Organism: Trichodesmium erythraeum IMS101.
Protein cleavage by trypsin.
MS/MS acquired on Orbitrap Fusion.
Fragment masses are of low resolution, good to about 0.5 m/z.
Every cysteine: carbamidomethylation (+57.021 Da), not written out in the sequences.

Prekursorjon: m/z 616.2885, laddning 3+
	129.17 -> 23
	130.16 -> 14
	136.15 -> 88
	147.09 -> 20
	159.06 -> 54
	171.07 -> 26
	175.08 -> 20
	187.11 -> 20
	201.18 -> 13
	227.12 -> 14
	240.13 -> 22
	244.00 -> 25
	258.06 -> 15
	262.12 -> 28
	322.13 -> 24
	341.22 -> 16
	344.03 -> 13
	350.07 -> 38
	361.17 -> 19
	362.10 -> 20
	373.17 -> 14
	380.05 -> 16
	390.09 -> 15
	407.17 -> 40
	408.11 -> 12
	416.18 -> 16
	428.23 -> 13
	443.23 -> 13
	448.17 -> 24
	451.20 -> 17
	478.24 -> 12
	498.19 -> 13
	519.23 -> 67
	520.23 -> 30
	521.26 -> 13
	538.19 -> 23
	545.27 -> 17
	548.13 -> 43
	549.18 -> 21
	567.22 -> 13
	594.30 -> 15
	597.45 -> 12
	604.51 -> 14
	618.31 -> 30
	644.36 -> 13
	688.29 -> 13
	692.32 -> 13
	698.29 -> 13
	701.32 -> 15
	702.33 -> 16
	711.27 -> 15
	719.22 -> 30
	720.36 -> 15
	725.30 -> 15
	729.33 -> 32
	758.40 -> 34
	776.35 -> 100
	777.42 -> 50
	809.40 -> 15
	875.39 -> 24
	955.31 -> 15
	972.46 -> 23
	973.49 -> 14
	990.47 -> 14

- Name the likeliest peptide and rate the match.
  1. ESYWYQDVGTVASVDK 0.99

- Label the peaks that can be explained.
  y1+ at 147.09, y2+ at 262.12, y3+ at 361.17, y4+ at 448.17, y5+ at 519.23, y6+ at 618.31, y7+ at 719.22, y8+ at 776.35, y9+ at 875.39, y10+ at 990.47, b3+ at 380.05, b5+ at 729.33, y7-NH3+ at 702.33, b3-H2O+ at 362.10, b4-H2O+ at 548.13, b5-H2O+ at 711.27, b7-NH3+ at 955.31, a4+ at 538.19, b7+ or y10-H2O+ at 972.46, Y immonium at 136.15, W immonium at 159.06, y5+ isotope at 520.23, b4-H2O+ isotope at 549.18, y7+ isotope at 720.36, y8+ isotope at 777.42

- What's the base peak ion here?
  That's y8+ at m/z 776.35, in other words the last 8 residues (GTVASVDK), charge 1+.

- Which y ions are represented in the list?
  y1, y2, y3, y4, y5, y6, y7, y8, y9 and y10.

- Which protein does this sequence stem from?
  Photosystem I reaction center subunit IV (psaE, Q117D3), residues 14 to 29.

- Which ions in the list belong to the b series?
  b3 and b5.